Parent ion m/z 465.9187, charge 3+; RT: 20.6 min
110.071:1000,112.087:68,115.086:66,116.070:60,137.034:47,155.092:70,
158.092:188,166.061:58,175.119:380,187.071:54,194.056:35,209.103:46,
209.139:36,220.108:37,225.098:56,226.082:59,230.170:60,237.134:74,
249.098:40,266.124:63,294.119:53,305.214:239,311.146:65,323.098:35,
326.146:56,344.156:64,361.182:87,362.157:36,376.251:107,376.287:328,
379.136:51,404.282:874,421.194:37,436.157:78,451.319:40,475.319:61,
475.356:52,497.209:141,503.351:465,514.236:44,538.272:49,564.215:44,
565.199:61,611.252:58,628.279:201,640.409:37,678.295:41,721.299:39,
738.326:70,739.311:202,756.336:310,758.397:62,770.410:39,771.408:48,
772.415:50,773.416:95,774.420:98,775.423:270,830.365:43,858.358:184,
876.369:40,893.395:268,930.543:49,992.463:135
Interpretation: [TMTpro]-VVHQNH[Oxidation]GER - 90%
Formula: C52[13C]7H95N19[15N]2O18 | Mass error: +0.2 ppm | Cleavages seen: 7 of 8 | Protein: Unconventional myosin-Ic (Myo1c, Q9WTI7) | Residues the ladder does not order: G7-E8
Annotated peaks: 110.07 imm(H), 404.28 b1, 503.35 b2, 175.12 y1, 376.29 a1, 756.34 y6, 893.40 y7, 305.21 tag ion, 739.31 y6-NH3, 628.28 y5, 158.09 y1-NH3, 497.21 y4-NH3, 992.46 y8, 361.18 y3, 237.13 internal-VH, 738.33 y6-H2O, 112.09 imm(R-NH3), 344.16 y3-NH3, 266.12 internal-HQ, 611.25 y5-NH3, 187.07 internal-GE, 475.36 a2, 514.24 y4, 876.37 y7-NH3, 640.41 b3, 209.14 internal-VH-CO

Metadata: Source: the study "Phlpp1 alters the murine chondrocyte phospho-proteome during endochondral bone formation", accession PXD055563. The sample was obtained from Mus musculus. Conditions of this sample: material: chondrocytes; extract: total protein (unenriched); fraction: 09. Digested with trypsin. Spectra from Orbitrap Fusion Lumos.